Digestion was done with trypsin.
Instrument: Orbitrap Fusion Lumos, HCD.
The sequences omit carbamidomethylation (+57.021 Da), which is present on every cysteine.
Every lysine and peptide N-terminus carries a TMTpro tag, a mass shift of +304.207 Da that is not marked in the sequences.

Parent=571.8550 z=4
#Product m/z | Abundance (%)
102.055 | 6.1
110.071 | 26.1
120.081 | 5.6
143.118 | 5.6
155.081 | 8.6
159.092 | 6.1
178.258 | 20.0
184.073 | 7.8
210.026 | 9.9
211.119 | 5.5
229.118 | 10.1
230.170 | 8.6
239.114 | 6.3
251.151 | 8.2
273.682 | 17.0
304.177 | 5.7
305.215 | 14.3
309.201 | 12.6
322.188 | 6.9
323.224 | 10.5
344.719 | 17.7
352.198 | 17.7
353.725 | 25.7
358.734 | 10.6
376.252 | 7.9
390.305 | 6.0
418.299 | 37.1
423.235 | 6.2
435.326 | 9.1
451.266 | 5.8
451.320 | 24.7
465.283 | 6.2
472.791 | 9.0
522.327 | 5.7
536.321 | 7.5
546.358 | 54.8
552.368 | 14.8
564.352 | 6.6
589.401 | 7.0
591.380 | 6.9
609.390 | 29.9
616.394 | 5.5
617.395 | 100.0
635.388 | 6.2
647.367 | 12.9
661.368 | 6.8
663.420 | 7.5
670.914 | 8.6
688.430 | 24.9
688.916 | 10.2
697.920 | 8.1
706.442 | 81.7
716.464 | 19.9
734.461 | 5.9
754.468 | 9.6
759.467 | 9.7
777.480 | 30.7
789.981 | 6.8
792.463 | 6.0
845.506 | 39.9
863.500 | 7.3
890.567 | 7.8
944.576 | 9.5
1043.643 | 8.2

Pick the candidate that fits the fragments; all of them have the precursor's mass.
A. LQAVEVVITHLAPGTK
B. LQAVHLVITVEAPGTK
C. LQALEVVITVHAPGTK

A
Ion types: b and y; matched: 18 for A, 12 for B and 11 for C.

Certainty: almost certain
Matched peaks: 451.320 is y1 +K, 552.368 is y2 +T, 609.390 is y3 +G, 706.442 is y4 +P, 353.725 is y4++, 777.480 is y5 +A, 890.567 is y6 +L, 670.914 is y10++, 418.299 is b1 +L, 546.358 is b2 +Q, 617.395 is b3 +A, 716.464 is b4 +V, 845.506 is b5 +E, 944.576 is b6 +V, 1043.643 is b7 +V, 697.920 is b10++ +ITH, 754.468 is b11++ +L, 789.981 is b12++ +A, 591.380 is y3-H2O, 688.430 is y4-H2O, 344.719 is y4-H2O++, 759.467 is y5-H2O, 688.916 is b10-H2O++, 390.305 is a1, 589.401 is a3, 155.081 is PG internal, 211.119 is TH-CO internal, 229.118 is VE internal, 239.114 is TH internal, 251.151 is HL internal, 322.188 is HLA internal, 352.198 is ITH internal, 423.235 is THLA internal, 451.266 is VITH internal, 465.283 is ITHL internal, 102.055 is immonium E, 110.071 is immonium H, 305.215 is cleaved tag